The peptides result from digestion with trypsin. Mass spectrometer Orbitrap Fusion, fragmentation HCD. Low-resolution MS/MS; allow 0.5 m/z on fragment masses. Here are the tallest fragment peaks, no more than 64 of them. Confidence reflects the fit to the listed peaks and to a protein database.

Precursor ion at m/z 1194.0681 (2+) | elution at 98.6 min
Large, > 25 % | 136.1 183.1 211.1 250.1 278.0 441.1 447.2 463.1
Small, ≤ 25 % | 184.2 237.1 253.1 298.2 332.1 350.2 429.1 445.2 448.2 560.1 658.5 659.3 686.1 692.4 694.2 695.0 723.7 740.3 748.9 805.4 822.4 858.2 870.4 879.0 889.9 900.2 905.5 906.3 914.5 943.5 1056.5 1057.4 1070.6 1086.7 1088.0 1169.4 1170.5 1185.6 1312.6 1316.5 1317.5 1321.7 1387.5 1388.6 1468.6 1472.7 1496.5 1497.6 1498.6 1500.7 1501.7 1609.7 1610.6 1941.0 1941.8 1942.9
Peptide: NYYPTTDGREDAIIM(+15.99)ALPISM
Reliability: 99%
Alternatives: none
PTMs: oxidation on M15
Chemical formula: C104H163N25O35S2
Calculated mass: 2386.1185 Da
Precursor error: +1.3 ppm
Cleavages seen: 12 of 20
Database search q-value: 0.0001
Peak labels: 136.1 = imm(Y); 237.1 = y2; 250.1 = a2; 278.0 = b2; 332.1 = y3-18; 350.2 = y3; 429.1 = y4-18; 441.1 = b3; 447.2 = y4; 448.2 = y4 isotope; 560.1 = y5; 692.4 = b12^2+; 740.3 = b6; 748.9 = b13^2+; 805.4 = b14^2+; 879.0 = b15^2+; 914.5 = b16^2+; 1169.4 = a10; 1312.6 = b11; 1468.6 = a13; 1496.5 = b13; 1497.6 = b13 isotope; 1609.7 = b14; 1610.6 = b14 isotope; 1941.0 = b17